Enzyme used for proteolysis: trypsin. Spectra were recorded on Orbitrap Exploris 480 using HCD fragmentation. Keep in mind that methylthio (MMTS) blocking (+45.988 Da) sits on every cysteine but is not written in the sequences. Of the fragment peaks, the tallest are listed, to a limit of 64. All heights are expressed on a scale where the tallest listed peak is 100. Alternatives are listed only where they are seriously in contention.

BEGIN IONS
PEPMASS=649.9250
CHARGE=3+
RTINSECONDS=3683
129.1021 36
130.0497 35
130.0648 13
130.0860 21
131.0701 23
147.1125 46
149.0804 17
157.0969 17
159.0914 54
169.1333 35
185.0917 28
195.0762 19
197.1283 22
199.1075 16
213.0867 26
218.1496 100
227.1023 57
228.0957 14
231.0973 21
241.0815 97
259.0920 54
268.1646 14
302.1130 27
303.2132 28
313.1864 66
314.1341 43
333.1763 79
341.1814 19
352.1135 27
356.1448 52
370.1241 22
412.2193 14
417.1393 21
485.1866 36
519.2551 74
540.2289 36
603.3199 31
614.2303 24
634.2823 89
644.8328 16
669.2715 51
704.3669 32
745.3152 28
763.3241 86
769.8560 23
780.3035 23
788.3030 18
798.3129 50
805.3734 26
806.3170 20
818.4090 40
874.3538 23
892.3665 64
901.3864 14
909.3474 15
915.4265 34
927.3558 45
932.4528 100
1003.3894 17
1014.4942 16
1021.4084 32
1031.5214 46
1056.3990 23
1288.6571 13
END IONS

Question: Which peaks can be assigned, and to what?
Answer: 129.1021 y1-H2O, 130.0860 y1-NH3, 147.1125 y1, 157.0969 a2, 159.0914 imm W, 185.0917 b2, 199.1075 int. PE-CO, 218.1496 y2, 227.1023 int. PE, 231.0973 int. EE-CO, 241.0815 int. EE-H2O, 259.0920 int. EE, 302.1130 int. DW, 314.1341 b3, 333.1763 y3, 356.1448 int. EPE, 417.1393 int. DWD, 485.1866 int. EPEE, 519.2551 y4, 540.2289 b5, 614.2303 int. PEEEE, 634.2823 y5, 669.2715 b6, 745.3152 y6-H2O, 763.3241 y6, 780.3035 b7-H2O, 798.3129 b7, 874.3538 y7-H2O, 892.3665 y7, 909.3474 b8-H2O, 927.3558 b8, 1003.3894 y8-H2O, 1021.4084 y8, 1056.3990 b9

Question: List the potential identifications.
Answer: SPEPEEEEEEEDWDAK (fairly confident, 90%) or PSEPEEEEEEEDWDAK (doubtful, 5%)
The order of two neighbouring residues is in doubt.